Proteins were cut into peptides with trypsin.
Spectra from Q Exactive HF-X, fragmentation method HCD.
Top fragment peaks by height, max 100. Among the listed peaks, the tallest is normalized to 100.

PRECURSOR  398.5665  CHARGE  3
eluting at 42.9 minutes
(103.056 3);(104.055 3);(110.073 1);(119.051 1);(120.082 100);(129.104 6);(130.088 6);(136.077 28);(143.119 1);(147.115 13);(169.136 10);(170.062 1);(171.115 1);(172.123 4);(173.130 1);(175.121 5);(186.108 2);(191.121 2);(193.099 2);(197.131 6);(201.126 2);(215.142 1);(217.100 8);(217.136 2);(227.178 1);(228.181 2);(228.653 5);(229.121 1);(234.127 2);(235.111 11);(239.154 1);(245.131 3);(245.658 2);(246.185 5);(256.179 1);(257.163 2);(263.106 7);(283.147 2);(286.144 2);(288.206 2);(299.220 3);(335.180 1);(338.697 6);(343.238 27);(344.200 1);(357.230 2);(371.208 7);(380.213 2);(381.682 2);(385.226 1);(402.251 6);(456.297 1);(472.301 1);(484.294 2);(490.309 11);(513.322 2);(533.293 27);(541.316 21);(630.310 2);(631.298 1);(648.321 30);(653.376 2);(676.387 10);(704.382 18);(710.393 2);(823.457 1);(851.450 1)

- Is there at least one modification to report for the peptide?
  Nope.

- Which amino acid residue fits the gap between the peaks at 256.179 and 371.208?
  The peaks are 115.029 apart, matching aspartate (D) with residue mass 115.027.

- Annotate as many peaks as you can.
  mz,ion
147.115,y1 +K
246.185,y2 +V
343.238,y3 +P
172.123,y3++
490.309,y4 +F
245.658,y4++
653.376,y5 +Y
710.393,y6 +G
256.179,b2 +VR
371.208,b3 +D
186.108,b3++
484.294,b4 +L
541.316,b5 +G
704.382,b6 +Y
851.450,b7 +F
129.104,y1-H2O
130.088,y1-NH3
472.301,y4-H2O
239.154,b2-NH3
456.297,a4
513.322,a5
676.387,a6
823.457,a7
143.119,int LG-CO
169.136,int PV-CO
171.115,int LG
197.131,int PV
201.126,int DL-CO
217.136,int FP-CO
229.121,int DL
245.131,int FP
286.144,int DLG
344.200,int FPV
385.226,int RDL
120.082,immonium F
136.077,immonium Y

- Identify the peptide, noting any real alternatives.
  #1 VRDLGYFPVK, very high

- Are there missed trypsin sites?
  The count is 1, after R2.

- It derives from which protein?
  Nicotinamide phosphoribosyltransferase (KII88_01170, A0AB35FX74, Leuconostoc gelidum), residues 89 to 98; the same sequence is also encoded elsewhere (other genes: 3).

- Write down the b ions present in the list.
  b2, b3, b4, b5, b6 and b7.

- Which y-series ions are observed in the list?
  y1, y2, y3, y4, y5 and y6.